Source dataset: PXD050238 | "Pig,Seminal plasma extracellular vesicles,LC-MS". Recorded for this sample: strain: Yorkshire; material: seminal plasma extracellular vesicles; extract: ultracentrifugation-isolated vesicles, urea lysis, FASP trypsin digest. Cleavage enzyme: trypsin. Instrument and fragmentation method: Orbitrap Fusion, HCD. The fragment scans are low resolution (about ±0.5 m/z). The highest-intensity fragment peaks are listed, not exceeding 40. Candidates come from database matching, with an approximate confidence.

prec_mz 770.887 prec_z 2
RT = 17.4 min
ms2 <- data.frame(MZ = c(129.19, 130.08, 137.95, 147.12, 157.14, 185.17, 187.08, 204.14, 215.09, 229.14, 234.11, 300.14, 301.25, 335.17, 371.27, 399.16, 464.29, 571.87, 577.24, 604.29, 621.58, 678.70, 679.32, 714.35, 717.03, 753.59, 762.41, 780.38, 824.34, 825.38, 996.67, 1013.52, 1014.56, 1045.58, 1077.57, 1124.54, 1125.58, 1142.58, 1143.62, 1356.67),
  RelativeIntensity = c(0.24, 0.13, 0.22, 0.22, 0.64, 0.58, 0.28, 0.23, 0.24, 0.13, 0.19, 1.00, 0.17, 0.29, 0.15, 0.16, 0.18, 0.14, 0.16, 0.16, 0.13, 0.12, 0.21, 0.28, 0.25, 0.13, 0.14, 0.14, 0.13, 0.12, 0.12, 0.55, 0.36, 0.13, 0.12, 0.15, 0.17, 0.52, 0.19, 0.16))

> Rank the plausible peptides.
ALDVEGNQHLETSK (confident)

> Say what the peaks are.
* 147.12 = y1
* 234.11 = y2
* 335.17 = y3
* 464.29 = y4
* 577.24 = y5
* 714.35 = y6
* 1013.52 = y9
* 1142.58 = y10
* 571.87 = y10 2+
* 621.58 = y11 2+
* 1356.67 = y12
* 679.32 = y12 2+
* 185.17 = b2
* 300.14 = b3
* 399.16 = b4
* 1077.57 = b10
* 129.19 = y1-H2O
* 824.34 = y7-H2O
* 1124.54 = y10-H2O
* 1125.58 = y10-NH3
* 157.14 = a2
* 371.27 = a4
* 1014.56 = y9 isotope
* 1143.62 = y10 isotope